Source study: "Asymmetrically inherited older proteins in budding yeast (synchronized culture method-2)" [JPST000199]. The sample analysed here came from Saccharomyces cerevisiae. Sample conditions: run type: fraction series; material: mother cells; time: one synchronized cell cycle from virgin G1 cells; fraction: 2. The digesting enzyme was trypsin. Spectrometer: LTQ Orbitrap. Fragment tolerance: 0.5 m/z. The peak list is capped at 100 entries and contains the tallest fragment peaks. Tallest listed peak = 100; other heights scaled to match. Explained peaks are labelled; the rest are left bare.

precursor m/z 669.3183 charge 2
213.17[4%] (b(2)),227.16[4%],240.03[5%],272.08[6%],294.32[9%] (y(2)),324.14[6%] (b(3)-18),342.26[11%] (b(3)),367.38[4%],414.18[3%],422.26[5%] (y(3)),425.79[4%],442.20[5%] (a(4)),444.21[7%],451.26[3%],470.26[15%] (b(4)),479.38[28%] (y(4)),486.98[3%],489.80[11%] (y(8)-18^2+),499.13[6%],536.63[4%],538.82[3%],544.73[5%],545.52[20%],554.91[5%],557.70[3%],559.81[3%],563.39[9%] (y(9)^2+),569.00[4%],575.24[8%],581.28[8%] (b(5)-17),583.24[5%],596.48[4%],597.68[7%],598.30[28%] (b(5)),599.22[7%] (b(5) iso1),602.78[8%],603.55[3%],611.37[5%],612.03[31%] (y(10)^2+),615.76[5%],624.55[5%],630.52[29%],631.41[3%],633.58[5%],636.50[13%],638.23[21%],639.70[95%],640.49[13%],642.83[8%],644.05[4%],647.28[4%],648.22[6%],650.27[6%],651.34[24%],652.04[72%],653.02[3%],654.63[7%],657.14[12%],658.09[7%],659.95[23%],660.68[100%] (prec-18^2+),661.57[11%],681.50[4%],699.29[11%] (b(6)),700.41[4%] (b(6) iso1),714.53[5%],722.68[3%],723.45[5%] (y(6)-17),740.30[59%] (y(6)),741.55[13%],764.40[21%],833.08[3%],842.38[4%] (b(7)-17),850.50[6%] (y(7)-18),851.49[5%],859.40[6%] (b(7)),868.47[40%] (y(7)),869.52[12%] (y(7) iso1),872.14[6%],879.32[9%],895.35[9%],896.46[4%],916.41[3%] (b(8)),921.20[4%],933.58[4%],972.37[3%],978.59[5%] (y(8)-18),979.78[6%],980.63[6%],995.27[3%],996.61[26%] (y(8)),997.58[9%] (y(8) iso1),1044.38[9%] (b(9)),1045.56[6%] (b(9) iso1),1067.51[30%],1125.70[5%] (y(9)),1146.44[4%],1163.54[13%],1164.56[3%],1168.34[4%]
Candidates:
#1 DPEQQTC(+57.02)GQLR(+6.02) | confident, 99%
Modified residues: carbamidomethylation on C7 and a heavy SILAC label on R11 | Molecular formula: C46[13C]6H86N18O21S | Mass error: +6.2 ppm | Bonds covered: 9 of 10 | From protein: Cell division control protein 1 (CDC1, P40986) | Taxon: Saccharomyces cerevisiae | Precursor neutral mass: 1336.622 Da | Residues whose order the peaks leave open: L10-R11